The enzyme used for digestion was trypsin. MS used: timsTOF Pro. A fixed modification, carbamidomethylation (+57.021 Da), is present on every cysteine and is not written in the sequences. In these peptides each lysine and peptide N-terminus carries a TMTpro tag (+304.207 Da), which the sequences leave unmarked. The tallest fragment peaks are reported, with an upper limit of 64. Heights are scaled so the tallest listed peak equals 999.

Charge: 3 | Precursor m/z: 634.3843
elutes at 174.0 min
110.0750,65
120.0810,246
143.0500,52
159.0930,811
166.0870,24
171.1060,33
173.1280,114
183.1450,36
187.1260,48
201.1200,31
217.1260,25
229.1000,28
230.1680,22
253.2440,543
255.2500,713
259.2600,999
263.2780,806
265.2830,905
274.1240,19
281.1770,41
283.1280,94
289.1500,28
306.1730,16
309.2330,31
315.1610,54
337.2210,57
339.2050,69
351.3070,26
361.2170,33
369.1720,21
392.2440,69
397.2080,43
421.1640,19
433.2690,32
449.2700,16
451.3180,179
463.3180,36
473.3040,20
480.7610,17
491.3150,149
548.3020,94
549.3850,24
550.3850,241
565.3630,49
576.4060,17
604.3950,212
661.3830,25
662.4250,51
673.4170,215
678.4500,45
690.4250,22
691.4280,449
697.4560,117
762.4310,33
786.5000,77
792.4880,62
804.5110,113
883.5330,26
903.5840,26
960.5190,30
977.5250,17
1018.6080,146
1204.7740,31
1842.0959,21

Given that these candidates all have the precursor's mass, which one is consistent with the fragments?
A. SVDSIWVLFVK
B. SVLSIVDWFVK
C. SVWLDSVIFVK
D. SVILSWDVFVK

B. Matches (b and y ions) = 5 for A, 11 for B, 5 for C and 7 for D.

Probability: 99%
Peaks accounted for: 159.0930 -> W immonium, 691.4280 -> b4, 120.0810 -> F immonium, 550.3850 -> y2, 673.4170 -> b4-H2O, 604.3950 -> b3, 451.3180 -> y1, 491.3150 -> b2, 1018.6080 -> b7, 697.4560 -> y3, 804.5110 -> b5, 786.5000 -> b5-H2O, 392.2440 -> b1, 463.3180 -> a2, 903.5840 -> b6, 883.5330 -> y4, 473.3040 -> b2-H2O, 576.4060 -> a3